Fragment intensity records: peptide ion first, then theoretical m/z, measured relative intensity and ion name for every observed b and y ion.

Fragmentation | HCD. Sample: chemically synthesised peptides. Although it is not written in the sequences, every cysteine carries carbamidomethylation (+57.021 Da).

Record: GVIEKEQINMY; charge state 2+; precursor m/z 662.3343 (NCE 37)
157.097 597 b(2)
182.081 999 y(1)
270.181 456 b(3)
313.122 648 y(2)
399.224 284 b(4)
427.165 87 y(3)
527.319 106 b(5)
656.361 528 b(6)
784.420 961 b(7)
897.504 396 b(8)
925.445 159 y(7)
1011.547 203 b(9)
1054.487 128 y(8)

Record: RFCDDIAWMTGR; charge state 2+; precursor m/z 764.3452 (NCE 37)
175.119 556 y(1)
232.140 184 y(2)
333.188 156 y(3)
464.229 168 y(4)
579.234 675 b(4)
650.308 183 y(5)
694.261 999 b(5)
721.345 294 y(6)
807.345 236 b(6)
834.429 941 y(7)
878.383 723 b(7)
949.456 576 y(8)
1064.462 538 b(8)
1195.502 139 b(9)
1224.514 282 y(10)
1296.550 40 b(10)
1353.571 84 b(11)
1371.582 307 y(11)

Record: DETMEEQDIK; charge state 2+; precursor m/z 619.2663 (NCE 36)
147.113 993 y(1)
245.077 999 b(2)
260.197 536 y(2)
346.124 357 b(3)
375.224 255 y(3)
503.282 93 y(4)
632.325 358 y(5)
761.368 508 y(6)
892.408 472 y(7)
993.456 380 y(8)

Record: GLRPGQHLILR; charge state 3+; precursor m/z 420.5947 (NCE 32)
171.113 145 b(2)
175.119 857 y(1)
288.203 290 y(2)
326.219 246 y(5)^2
327.214 238 b(3)
373.706 460 b(7)^2
401.287 970 y(3)
467.285 153 y(8)^2
481.288 125 b(5)
514.371 999 y(4)
609.347 922 b(6)
651.430 174 y(5)
746.406 213 b(7)

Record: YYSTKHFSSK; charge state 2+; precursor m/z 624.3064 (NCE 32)
147.113 665 y(1)
234.145 999 y(2)
327.134 272 b(2)
461.243 425 y(8)^2
468.245 274 y(4)
542.775 418 y(9)^2
605.304 308 y(5)
733.399 280 y(6)
834.447 175 y(7)
921.479 796 y(8)

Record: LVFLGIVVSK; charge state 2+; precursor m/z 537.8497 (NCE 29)
147.113 69 y(1)
213.160 567 b(2)
234.145 53 y(2)
333.213 74 y(3)
360.228 240 b(3)
431.773 74 y(8)^2
432.282 110 y(4)
530.334 52 b(5)
545.366 35 y(5)
602.387 574 y(6)
715.471 293 y(7)
862.540 999 y(8)
961.608 77 y(9)

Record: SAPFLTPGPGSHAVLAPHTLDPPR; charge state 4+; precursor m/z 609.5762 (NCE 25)
159.076 96 b(2)
175.119 28 y(1)
256.129 35 b(3)
369.224 692 y(3)
403.198 44 b(4)
466.751 58 y(8)^2
475.265 14 y(13)^3
484.251 30 y(4)
502.270 14 y(9)^2
516.282 57 b(5)
555.634 53 y(16)^3
574.641 66 y(17)^3
597.336 42 y(5)
606.992 999 y(18)^3
608.346 75 y(11)^2
610.807 22 b(13)^2
617.329 52 b(6)
640.674 481 y(19)^3
643.864 27 y(12)^2
678.369 234 y(20)^3
698.383 68 y(6)
727.392 124 y(21)^3
759.743 120 y(22)^3
832.947 61 y(16)^2
861.458 33 y(17)^2
909.984 154 y(18)^2
932.495 39 y(8)